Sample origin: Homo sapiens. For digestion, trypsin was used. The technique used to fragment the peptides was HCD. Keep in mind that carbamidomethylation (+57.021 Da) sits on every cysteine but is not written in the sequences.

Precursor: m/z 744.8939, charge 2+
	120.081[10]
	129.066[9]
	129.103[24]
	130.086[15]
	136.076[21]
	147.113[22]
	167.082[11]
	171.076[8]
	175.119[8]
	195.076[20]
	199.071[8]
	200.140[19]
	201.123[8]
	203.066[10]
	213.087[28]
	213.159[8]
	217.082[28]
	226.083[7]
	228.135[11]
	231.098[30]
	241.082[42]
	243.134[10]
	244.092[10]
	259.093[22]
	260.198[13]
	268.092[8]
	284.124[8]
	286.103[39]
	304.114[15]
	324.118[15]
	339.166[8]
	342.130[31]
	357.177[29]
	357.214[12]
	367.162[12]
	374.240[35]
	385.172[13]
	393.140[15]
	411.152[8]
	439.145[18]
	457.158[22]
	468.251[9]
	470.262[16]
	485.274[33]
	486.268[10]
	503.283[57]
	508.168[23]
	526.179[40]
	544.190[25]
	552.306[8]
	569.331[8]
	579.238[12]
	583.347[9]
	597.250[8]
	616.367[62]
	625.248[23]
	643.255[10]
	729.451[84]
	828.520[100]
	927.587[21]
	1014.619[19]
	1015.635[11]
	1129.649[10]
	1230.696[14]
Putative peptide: EETDSVVLIENLK (prob. 99%)
Mods: none
Calculated monoisotopic mass: 1487.7719 Da
Share of listed intensity explained: 71%
Cleavages seen: 11 of 12
Protein match: Interleukin-13 receptor subunit alpha-1 (IL13RA1, P78552)
Species: Homo sapiens
Precursor neutral mass: 1487.773 Da
Assignments:
m/z 129.10: y1-H2O
m/z 130.09: y1-NH3
m/z 147.11: y1
m/z 199.07: TD-H2O internal
m/z 200.14: NL-CO internal
m/z 203.07: DS internal
m/z 213.16: VL internal
m/z 217.08: TD internal
m/z 226.08: EN-H2O internal
m/z 228.14: NL internal
m/z 231.10: a2
m/z 241.08: b2-H2O
m/z 243.13: IE internal
m/z 244.09: EN internal
m/z 259.09: b2
m/z 260.20: y2
m/z 286.10: TDS-H2O internal
m/z 304.11: TDS internal
m/z 339.17: IEN-H2O internal
m/z 342.13: b3-H2O
m/z 357.18: IEN internal
m/z 357.21: y3-NH3
m/z 374.24: y3
m/z 457.16: b4-H2O
m/z 470.26: LIEN internal
m/z 485.27: y4-H2O
m/z 503.28: y4
m/z 544.19: b5-H2O
m/z 616.37: y5
m/z 643.26: b6-H2O
m/z 729.45: y6
m/z 828.52: y7
m/z 927.59: y8
m/z 1014.62: y9
m/z 1129.65: y10
m/z 1230.70: y11